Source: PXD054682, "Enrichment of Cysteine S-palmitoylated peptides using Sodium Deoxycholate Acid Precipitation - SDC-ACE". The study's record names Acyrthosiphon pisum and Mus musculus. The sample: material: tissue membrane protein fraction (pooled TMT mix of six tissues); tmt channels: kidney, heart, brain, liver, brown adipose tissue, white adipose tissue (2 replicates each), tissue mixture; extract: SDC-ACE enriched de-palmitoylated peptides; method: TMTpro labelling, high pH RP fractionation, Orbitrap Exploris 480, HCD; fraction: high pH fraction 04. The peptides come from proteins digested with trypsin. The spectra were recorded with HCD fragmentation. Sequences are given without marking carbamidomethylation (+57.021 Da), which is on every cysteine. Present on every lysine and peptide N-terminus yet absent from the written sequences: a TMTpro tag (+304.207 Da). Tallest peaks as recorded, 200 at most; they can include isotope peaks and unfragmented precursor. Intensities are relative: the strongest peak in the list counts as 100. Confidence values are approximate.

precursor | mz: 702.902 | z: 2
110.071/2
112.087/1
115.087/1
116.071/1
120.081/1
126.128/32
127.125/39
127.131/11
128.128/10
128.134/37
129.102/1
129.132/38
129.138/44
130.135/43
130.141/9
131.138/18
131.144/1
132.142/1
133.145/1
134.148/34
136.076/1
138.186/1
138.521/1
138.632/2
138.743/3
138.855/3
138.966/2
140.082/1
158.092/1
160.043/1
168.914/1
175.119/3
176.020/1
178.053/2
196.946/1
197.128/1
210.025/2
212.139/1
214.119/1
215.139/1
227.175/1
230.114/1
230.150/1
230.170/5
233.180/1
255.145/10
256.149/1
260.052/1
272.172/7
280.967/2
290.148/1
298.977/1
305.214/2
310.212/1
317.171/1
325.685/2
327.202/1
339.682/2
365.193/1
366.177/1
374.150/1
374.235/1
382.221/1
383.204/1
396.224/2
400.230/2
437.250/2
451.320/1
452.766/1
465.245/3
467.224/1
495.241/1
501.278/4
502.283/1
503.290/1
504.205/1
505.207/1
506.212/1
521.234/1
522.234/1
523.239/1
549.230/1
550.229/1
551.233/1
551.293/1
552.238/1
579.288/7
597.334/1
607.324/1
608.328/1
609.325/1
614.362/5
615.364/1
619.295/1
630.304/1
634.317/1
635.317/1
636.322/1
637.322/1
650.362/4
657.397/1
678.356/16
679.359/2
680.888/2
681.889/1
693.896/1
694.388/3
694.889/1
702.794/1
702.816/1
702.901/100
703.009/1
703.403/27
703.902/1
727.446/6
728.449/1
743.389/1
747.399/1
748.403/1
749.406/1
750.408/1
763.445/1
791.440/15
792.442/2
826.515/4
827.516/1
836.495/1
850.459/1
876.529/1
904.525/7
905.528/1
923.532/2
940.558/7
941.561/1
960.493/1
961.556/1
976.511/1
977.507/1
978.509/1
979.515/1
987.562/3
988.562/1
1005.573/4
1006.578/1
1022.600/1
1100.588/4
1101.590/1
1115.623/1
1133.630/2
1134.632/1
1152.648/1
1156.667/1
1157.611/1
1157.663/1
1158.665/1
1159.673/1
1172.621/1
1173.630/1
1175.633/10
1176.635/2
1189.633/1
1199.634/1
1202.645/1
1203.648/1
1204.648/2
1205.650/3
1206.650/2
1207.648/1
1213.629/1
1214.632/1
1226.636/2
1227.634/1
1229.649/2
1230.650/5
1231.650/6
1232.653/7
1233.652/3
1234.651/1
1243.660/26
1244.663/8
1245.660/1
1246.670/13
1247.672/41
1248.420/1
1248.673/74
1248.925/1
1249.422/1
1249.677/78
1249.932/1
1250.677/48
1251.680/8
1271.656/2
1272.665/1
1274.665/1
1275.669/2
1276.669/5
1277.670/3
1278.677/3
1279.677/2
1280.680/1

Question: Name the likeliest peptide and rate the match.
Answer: CNVIITQPR (almost certain, 99%)

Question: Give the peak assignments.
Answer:
* 112.087 = Imm-R-NH3
* 126.128 = reporter ion
* 127.125 = reporter ion
* 127.131 = reporter ion
* 128.128 = reporter ion
* 128.134 = reporter ion
* 129.132 = reporter ion
* 129.138 = reporter ion
* 130.135 = reporter ion
* 130.141 = reporter ion
* 131.138 = reporter ion
* 131.144 = reporter ion
* 132.142 = reporter ion
* 133.145 = reporter ion
* 134.148 = reporter ion
* 158.092 = y(1)-NH3
* 175.119 = y(1)
* 255.145 = y(2)-NH3
* 256.149 = y(2)-NH3 isotope
* 272.172 = y(2)
* 305.214 = intact tag
* 327.202 = internal-NVI
* 382.221 = y(3)-H2O
* 383.204 = y(3)-NH3
* 400.230 = y(3)
* 437.250 = a(1)
* 465.245 = b(1)
* 501.278 = y(4)
* 502.283 = y(4) isotope
* 551.293 = a(2)
* 579.288 = b(2)
* 597.334 = y(5)-NH3
* 614.362 = y(5)
* 615.364 = y(5) isotope
* 650.362 = a(3)
* 678.356 = b(3)
* 679.359 = b(3) isotope
* 693.896 = parent-H2O^2+
* 694.388 = parent-NH3^2+
* 694.889 = parent-NH3^2+ isotope
* 702.901 = parent^2+
* 703.403 = parent^2+ isotope
* 703.902 = parent^2+ 2nd isotope
* 727.446 = y(6)
* 728.449 = y(6) isotope
* 763.445 = a(4)
* 791.440 = b(4)
* 792.442 = b(4) isotope
* 826.515 = y(7)
* 827.516 = y(7) isotope
* 876.529 = a(5)
* 904.525 = b(5)
* 905.528 = b(5) isotope
* 923.532 = y(8)-NH3
* 940.558 = y(8)
* 941.561 = y(8) isotope
* 987.562 = b(6)-H2O
* 988.562 = b(6)-H2O isotope
* 1005.573 = b(6)
* 1006.578 = b(6) isotope
* 1115.623 = b(7)-H2O
* 1133.630 = b(7)
* 1134.632 = b(7) isotope

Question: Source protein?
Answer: ATP-dependent RNA helicase DHX30 (Dhx30, Q99PU8, Mus musculus), residues 507 to 515; number of other genes with the same peptide: 1.

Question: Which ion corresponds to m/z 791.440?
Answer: m/z 791.440 is identified as b(4), representing the first 4 residues (CNVI), charge 1+.

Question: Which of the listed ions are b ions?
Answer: b1, b2, b3, b4, b5, b6 and b7.

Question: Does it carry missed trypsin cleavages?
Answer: No.